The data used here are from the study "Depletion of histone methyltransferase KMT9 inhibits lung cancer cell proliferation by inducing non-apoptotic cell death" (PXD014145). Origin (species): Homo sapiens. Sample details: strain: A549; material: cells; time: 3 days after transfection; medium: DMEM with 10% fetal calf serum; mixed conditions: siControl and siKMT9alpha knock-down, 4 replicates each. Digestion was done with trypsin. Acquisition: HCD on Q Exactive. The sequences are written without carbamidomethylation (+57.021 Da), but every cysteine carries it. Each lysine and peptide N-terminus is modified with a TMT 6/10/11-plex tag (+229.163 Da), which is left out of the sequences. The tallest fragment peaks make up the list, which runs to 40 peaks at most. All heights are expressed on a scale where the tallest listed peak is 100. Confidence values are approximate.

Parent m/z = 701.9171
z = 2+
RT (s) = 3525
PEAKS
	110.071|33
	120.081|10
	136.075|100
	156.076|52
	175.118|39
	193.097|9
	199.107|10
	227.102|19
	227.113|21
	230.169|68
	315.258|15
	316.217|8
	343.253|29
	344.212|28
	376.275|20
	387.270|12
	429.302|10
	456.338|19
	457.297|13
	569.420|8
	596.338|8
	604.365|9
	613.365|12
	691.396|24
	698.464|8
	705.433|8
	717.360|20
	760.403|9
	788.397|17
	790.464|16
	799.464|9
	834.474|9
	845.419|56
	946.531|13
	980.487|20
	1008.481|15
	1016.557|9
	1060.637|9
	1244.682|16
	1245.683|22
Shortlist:
#1 NIFSVPEIVR [99%]
Theoretical neutral mass: 1401.8183 Da; Error: +1.0 ppm; Backbone bonds with an ion: 7 of 9; Organism: Homo sapiens; Order not shown by the fragments: P6-E7, I8-V9
Fragment ions: 175.12 -> y1 | 387.27 -> y3 | 613.37 -> y5 | 799.46 -> y7 | 946.53 -> y8 | 344.21 -> b1 | 457.30 -> b2 | 604.37 -> b3 | 691.40 -> b4 | 790.46 -> b5 | 1016.56 -> b7 | 596.34 -> y5-NH3 | 316.22 -> a1 | 429.30 -> a2 | 120.08 -> Imm-F | 230.17 -> tag ion
Apparently also in the isolation window: LLIESLEK, charge 2, m/z 701.95; its peaks: 376.28 -> y1 | 456.34 -> b2 | 569.42 -> b3 | 698.46 -> b4 | 705.43 -> y4 | 834.47 -> y5 | 1060.64 -> y7